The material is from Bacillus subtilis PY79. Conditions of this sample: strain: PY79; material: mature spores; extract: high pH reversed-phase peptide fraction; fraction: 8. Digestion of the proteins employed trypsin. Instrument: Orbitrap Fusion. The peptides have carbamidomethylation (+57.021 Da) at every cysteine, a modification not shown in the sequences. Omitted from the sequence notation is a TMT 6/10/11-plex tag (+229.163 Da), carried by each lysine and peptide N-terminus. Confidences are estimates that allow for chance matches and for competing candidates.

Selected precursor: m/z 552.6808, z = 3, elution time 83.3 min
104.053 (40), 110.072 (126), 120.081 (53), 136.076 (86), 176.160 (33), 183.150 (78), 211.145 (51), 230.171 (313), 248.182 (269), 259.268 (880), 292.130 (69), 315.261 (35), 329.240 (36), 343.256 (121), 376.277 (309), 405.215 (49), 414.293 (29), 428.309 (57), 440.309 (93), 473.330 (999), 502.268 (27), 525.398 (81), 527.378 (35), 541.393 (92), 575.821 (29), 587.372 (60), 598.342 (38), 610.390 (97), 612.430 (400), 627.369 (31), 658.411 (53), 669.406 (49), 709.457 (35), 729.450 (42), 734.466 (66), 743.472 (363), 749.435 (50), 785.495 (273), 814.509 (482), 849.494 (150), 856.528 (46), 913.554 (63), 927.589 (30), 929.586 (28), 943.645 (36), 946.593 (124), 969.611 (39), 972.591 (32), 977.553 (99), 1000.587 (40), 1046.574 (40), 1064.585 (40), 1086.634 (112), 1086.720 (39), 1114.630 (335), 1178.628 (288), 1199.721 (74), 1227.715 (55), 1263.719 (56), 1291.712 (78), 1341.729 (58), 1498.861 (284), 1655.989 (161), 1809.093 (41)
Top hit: VVIAMALAANPK (0.99)
PTMs: only the fixed ones
Chemical formula: C70[13C]8H136N16[15N]2O18S
Calculated mass: 1655.0210 Da
Share of listed intensity explained: 39%
Bonds covered: 11 of 11
Precursor neutral mass: 1655.021 Da
Interpreted peaks: 473.330 is y2 | 814.509 is b6 | 612.430 is b4 | 743.472 is b5 | 230.171 is tag ion | 376.277 is y1 | 541.393 is b3 | 587.372 is y3 | 428.309 is b2 | 658.411 is y4 | 729.450 is y5 | 104.053 is immonium M | 329.240 is b1 | 927.589 is b7